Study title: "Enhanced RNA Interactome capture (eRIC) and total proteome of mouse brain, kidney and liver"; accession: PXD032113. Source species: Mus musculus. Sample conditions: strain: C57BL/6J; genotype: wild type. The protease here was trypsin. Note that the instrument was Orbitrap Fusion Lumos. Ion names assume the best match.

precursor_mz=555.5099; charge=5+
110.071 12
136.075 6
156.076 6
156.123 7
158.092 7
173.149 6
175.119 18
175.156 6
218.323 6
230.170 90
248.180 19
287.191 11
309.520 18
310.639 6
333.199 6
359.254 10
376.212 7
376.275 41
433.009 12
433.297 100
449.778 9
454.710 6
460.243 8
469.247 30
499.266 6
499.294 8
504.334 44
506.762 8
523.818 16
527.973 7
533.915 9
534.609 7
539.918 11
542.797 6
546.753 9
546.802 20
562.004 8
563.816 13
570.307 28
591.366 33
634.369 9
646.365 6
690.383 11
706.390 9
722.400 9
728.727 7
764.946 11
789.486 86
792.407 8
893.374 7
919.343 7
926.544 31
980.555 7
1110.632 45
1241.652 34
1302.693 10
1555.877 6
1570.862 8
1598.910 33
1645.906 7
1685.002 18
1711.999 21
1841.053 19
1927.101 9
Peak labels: 433.297 y2; 230.170 tag ion; 789.486 b3; 504.334 y3; 376.275 y1; 1241.652 b7; 591.366 y4; 1598.910 b8; 926.544 b4; 1711.999 b9; 309.520 b4³⁺; 563.816 b6²⁺; 110.071 imm. H; 706.390 y5; 499.294 b5²⁺; 376.212 b6³⁺; 980.555 b5-NH3; 333.199 b5³⁺
Top candidate: [TMT6plex]-SK[TMT6plex]DHAEDK[TMT6plex]LQNNDSAGK[TMT6plex]
Certainty: 99%
Modifications: a TMT 6/10/11-plex tag on the N-terminus, a TMT 6/10/11-plex tag on K2, a TMT 6/10/11-plex tag on K8 and a TMT 6/10/11-plex tag on K17
Calculated mass: 2772.5178 Da
Precursor mass error: -1.7 ppm
Matched intensity: 54%
Backbone bonds with an ion: 12 of 16
Protein: Serine/arginine-rich splicing factor 4 (Srsf4, Q8VE97)
Location: 270-286
Measured neutral mass: 2772.513 Da